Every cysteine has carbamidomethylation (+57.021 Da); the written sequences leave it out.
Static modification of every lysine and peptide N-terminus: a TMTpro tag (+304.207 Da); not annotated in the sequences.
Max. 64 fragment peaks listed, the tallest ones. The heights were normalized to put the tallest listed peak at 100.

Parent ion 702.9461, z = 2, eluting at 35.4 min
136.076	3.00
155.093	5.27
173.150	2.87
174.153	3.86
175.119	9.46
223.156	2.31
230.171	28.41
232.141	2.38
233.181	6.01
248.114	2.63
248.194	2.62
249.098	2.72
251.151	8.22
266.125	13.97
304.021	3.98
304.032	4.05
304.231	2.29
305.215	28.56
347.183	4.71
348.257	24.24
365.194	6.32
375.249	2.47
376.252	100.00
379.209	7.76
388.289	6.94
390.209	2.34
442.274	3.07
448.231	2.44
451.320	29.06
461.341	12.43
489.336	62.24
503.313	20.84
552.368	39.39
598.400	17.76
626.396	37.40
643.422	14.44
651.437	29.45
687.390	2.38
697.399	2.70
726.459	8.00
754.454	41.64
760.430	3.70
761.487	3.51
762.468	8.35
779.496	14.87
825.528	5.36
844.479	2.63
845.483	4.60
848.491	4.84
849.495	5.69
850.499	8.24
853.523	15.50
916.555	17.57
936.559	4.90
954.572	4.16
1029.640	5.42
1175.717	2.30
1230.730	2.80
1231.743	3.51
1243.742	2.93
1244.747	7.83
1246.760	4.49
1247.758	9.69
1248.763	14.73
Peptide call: ALNLHTK
Confidence: 75%
Fragment assignments:
y1 451.320
y2 552.368
y5 916.555
y6 1029.640
b1 376.252
b2 489.336
b5 853.523
b6 954.572
b6-18 936.559
a1 348.257
a2 461.341
a5 825.528
int(LH-28) 223.156
int(LH) 251.151
int(NLH) 365.194
intact tag 305.215

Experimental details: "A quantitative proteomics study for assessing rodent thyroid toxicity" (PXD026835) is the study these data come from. Biological source: Rattus norvegicus. Recorded for this sample: strain: Wistar (RjHan:WI), male; material: liver; fraction: 1. Proteolysis was carried out with trypsin. Mass spectrometer: Q Exactive HF. Fragmentation method: HCD.